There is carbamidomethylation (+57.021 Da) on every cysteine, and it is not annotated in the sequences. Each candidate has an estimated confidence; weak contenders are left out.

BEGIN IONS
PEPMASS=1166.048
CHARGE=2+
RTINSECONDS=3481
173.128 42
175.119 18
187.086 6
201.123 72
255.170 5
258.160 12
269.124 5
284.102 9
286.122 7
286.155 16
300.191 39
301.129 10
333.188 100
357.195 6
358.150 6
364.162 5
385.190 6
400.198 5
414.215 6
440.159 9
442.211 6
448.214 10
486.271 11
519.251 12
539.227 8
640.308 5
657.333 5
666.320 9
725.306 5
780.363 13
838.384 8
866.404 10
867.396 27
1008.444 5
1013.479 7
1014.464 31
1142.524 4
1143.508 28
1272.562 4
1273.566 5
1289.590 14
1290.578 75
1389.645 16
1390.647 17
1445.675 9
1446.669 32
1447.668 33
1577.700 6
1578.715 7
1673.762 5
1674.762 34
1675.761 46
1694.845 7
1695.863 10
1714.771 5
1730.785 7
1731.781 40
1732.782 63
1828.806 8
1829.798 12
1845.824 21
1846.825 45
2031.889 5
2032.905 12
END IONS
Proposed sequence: TVVWNGPMGVFEFSNFAN[Deamidated]GTR
Estimated confidence: confident
PTMs: deamidation on N18; Theoretical neutral mass: 2330.0790 Da; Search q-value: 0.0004; Precursor neutral mass: 2330.081 Da; Residues the ladder does not order: T1-V2, G19-T20
Fragment ions:
mz,ion
173.128,a2
175.119,y1
201.123,b2
258.160,y2-H2O
269.124,NGP internal
286.122,GPM internal
286.155,VW internal
300.191,b3
301.129,WN internal
333.188,y3
358.150,WNG internal
385.190,PMGV internal
400.198,VWN internal
448.214,y4
486.271,b4
519.251,y5
640.308,b6-NH3
657.333,b6
666.320,y6
780.363,y7
867.396,y8
1014.464,y9
1143.508,y10
1272.562,y11-H2O
1273.566,y11-H2O isotope
1290.578,y11
1389.645,y12
1390.647,y12 isotope
1446.669,y13
1447.668,b13-NH3
1577.700,y14
1578.715,y14 isotope
1674.762,y15
1675.761,y15 isotope
1731.781,y16
1732.782,y16 isotope
1828.806,y17-NH3
1829.798,y17-NH3 isotope
1845.824,y17
1846.825,y17 isotope
2031.889,y18
2032.905,y18 isotope

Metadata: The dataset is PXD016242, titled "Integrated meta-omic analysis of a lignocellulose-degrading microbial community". Sample conditions: organism: SEM1b microbial consortium (Ruminiclostridium thermocellum, Coprothermobacter proteolyticus, Methanothermobacter thermautotrophicus and others); material: cells from culture; medium: spruce cellulose medium; time: 13 h. Protease for the digest: trypsin. Acquisition: HCD on Q Exactive.